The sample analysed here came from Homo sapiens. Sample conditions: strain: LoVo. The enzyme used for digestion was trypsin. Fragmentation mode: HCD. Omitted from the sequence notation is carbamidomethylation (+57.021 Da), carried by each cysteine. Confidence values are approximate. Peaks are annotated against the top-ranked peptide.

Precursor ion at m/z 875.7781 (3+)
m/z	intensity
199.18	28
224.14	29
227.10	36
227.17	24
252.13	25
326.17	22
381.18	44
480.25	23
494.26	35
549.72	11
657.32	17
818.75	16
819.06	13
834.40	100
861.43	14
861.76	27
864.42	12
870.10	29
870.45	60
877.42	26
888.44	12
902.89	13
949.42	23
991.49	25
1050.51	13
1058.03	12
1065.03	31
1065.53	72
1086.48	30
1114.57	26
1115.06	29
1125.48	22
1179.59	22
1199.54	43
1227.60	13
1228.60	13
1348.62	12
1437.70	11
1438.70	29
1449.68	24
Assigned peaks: int(LI-CO) at 199.18, int(PE) at 227.10, int(LI) at 227.17, b2-NH3 at 252.13, int(PEV) at 326.17, b3-NH3 at 381.18, b4-NH3 at 480.25, y4 at 494.26, b11++ at 657.32, y7 at 834.40, p-NH3+++ at 870.10, y8 at 949.42, y17++ at 991.49, b18-NH3++ at 1058.03, y18++ at 1065.03, y18++ M+1 at 1065.53, y9 at 1086.48, y19++ at 1114.57, y21++ at 1227.60
Likeliest peptide: (+43.01)-KPEVFNFSAIHLIHDPQDFAEK
Confidence: probable, 90%
Modifications: carbamylation on the N-terminus; Monoisotopic mass: 2624.3023 Da; Mass error: +3.9 ppm; Intensity explained: 58%; Organism: Homo sapiens; Neutral mass: 2624.312 Da